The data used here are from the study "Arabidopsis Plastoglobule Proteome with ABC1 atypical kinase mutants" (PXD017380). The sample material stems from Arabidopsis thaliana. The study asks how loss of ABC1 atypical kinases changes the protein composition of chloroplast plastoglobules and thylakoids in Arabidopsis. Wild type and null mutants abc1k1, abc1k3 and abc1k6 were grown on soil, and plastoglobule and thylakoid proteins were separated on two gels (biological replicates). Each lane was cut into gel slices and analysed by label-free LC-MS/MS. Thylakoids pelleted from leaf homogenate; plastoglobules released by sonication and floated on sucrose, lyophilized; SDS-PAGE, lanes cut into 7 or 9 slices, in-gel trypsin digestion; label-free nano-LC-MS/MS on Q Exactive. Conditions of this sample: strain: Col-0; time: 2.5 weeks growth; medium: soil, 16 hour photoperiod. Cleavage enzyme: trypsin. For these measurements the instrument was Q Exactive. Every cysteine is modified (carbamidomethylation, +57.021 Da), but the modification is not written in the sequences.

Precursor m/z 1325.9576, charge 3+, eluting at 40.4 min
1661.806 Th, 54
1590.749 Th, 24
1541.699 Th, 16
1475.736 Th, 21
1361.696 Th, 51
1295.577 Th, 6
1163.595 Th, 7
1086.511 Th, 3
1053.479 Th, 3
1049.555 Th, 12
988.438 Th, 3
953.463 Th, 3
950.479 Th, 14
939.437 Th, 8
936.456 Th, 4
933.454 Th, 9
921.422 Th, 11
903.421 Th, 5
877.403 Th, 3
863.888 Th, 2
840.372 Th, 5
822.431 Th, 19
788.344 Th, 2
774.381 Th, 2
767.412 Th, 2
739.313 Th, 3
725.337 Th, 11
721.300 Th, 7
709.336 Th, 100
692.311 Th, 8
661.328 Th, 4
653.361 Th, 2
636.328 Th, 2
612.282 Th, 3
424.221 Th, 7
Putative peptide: MGGTTQYTVNNQM(ox)VNATLM(ox)NIADNPTNVQLPGMYNK
Assignment confidence: 90%
Also possible: none
Mods: oxidation on M13 and oxidation on M19
Calculated monoisotopic mass: 3974.8271 Da
Precursor error: +6.0 ppm
Matched intensity: 90%
Bonds covered: 17 of 35
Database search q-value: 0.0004
Precursor neutral mass: 3974.851 Da
Annotation: 709.336 y6; 1661.806 y15; 1361.696 y12; 1590.749 y14; 1475.736 y13; 822.431 y7; 1541.699 b14; 950.479 y8; 1049.555 y9; 921.422 b9-H2O; 933.454 y8-NH3; 692.311 y6-NH3; 939.437 b9; 1163.595 y10; 424.221 y3; 721.300 b7-H2O; 1295.577 b12; 840.372 b8; 936.456 y17-NH3²⁺; 612.282 y5; 1053.479 b10; 739.313 b7; 653.361 PTNVQL internal